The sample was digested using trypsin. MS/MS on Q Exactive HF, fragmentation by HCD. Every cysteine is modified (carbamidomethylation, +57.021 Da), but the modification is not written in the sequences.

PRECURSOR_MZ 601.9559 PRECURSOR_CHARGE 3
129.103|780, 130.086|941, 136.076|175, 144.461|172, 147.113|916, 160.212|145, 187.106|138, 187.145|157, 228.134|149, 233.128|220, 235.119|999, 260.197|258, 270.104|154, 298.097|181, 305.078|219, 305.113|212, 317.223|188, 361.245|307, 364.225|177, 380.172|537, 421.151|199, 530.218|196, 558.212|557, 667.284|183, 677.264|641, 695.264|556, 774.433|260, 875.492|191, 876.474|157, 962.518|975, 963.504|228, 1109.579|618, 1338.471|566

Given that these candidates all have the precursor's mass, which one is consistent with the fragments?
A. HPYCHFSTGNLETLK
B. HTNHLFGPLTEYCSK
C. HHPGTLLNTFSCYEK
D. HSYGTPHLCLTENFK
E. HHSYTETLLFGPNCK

Candidate A. For the b and y ions, the match counts are 10 for A, 1 for B, 1 for C, 1 for D and 1 for E.

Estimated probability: 99%
Peak assignments: y1-H2O = 129.103, y1-NH3 = 130.086, imm(Y) = 136.076, y1 = 147.113, int NL = 228.134, b2 = 235.119, y2 = 260.197, int CH-CO = 270.104, int CH = 298.097, y3 = 361.245, b3-H2O = 380.172, int PYC = 421.151, a4 = 530.218, b4 = 558.212, b5-H2O = 677.264, b5 = 695.264, y7 = 774.433, y8 = 875.492, y9 = 962.518, y10 = 1109.579